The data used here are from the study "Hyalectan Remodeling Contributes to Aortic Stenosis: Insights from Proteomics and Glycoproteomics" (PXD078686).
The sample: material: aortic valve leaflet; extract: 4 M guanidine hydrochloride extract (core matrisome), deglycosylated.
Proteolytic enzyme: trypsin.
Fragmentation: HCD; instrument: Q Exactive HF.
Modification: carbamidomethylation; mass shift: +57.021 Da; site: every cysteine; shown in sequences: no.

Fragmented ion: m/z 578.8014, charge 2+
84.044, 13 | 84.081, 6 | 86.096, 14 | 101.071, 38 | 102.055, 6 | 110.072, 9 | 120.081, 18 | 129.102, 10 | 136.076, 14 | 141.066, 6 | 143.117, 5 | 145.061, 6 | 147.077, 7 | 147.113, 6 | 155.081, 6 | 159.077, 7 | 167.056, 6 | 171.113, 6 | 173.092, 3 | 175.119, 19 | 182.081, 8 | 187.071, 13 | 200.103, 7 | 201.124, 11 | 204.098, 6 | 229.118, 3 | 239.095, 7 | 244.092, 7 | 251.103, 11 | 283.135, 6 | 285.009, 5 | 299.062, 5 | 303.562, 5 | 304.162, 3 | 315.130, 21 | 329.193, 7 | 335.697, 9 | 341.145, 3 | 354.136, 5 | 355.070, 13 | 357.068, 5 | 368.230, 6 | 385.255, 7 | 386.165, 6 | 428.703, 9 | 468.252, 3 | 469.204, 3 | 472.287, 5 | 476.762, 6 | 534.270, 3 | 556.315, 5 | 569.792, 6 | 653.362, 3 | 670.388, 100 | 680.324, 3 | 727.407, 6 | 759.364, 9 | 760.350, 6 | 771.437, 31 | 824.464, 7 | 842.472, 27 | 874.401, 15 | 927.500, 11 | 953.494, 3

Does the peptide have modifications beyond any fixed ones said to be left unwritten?
No, none to report.

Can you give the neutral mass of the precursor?
Multiplying (m/z − 1.00728) by 2 gives a neutral mass of 1155.588 Da.

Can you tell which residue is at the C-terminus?
Residue: arginine (R).

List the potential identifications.
ADQATPTSPIR
Assignment confidence: 99%

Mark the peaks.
{"84.044": "immonium Q-NH3", "86.096": "immonium L/I", "101.071": "immonium Q", "155.081": "int. AT-H2O", "159.077": "a2+", "173.092": "int. AT", "175.119": "y1+", "187.071": "b2+", "200.103": "int. QA", "244.092": "int. DQ", "315.130": "b3+", "335.697": "y6++", "368.230": "y3-NH3+", "385.255": "y3+", "386.165": "b4+", "469.204": "b5-H2O+", "472.287": "y4+", "476.762": "y9-H2O++", "569.792": "p-H2O++", "653.362": "y6-NH3+", "670.388": "y6+", "771.437": "y7+", "824.464": "y8-H2O+", "842.472": "y8+"}